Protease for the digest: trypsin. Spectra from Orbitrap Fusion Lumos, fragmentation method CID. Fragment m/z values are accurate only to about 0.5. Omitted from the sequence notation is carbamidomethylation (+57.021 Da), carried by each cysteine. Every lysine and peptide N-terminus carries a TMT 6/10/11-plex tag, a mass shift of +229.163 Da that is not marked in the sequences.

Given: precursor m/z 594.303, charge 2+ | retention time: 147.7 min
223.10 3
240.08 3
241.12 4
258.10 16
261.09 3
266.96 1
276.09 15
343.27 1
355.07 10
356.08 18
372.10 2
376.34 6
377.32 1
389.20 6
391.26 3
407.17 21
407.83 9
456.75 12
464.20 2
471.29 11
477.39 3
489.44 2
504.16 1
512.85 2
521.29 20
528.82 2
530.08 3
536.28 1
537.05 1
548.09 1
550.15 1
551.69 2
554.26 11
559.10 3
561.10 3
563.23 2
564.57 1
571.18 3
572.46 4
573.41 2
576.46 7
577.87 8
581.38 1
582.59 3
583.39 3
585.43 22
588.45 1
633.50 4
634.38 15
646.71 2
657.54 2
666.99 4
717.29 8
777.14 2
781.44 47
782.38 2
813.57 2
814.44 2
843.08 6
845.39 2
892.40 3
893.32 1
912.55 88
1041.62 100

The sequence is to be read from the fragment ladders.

Taking the precursor at m/z 594.303 with its charge of 2+, we get a neutral mass of 1186.591 Da.

y fragments, read from the C-terminus, starting with one water and one proton (19.018):
y2 276.09: +257.07 = a gap that could be A + W, or C(+57.02) + P, or E + Q, or R + T
y3 407.17: +131.08 = M
y4 554.26: +147.09 = F
y5 717.29: +163.03 = Y
y6 845.39: +128.10 = Q
Remainder from the last y ion to MH+: 342.21 = L/I with the terminal +229.16

Start at 1.007 (a proton) and follow the b series from the N-terminus:
b2 471.29: +470.28 = a gap that could be L/I + Q, after taking off the terminal +229.16
b3 634.38: +163.09 = Y
b4 781.44: +147.06 = F
b5 912.55: +131.11 = M
b6 1041.62: +129.07 = E
From the last b ion up to MH+ less water: 127.97 = Q

Assigned peptide LQYFMEQ, theoretical mass 1186.590 Da. Telling L from I takes more than these masses.

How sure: almost certain, 99%
Fragment assignments: y2-H2O = 258.10, y2 = 276.09, y3-H2O = 389.20, y3 = 407.17, b2 = 471.29, y4 = 554.26, prec-H2O 2+ = 585.43, b3 = 634.38, y5 = 717.29, b4 = 781.44, b4 M+1 = 782.38, y6 = 845.39, b5 = 912.55, b6 = 1041.62